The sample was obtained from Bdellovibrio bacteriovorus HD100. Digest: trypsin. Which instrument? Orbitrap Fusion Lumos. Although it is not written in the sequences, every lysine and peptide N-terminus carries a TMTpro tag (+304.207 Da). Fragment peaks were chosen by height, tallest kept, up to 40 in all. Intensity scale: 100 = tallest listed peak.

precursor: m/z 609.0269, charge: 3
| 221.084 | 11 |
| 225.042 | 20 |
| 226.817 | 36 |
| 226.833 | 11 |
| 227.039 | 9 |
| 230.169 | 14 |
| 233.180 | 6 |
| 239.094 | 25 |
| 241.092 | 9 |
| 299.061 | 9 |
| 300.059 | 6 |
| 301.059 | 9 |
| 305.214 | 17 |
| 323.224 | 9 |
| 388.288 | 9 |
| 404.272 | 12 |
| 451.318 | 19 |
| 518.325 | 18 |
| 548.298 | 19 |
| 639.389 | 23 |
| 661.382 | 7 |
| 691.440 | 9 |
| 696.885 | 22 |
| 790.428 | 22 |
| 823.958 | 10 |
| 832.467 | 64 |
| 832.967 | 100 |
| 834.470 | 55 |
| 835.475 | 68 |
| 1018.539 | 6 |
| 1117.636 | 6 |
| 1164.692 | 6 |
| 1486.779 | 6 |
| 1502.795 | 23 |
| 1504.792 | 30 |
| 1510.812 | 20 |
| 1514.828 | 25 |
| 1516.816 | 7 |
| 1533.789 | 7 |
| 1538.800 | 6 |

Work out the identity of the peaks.
- 451.318: y1
- 404.272: y4++
- 518.325: y6++
- 1164.692: y7
- 639.389: y8++
- 548.298: b3
- 661.382: b4
- 790.428: b5
- 1018.539: b7
- 691.440: y3-NH3
- 305.214: intact tag

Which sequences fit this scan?
GADLEVEVTRK, 99%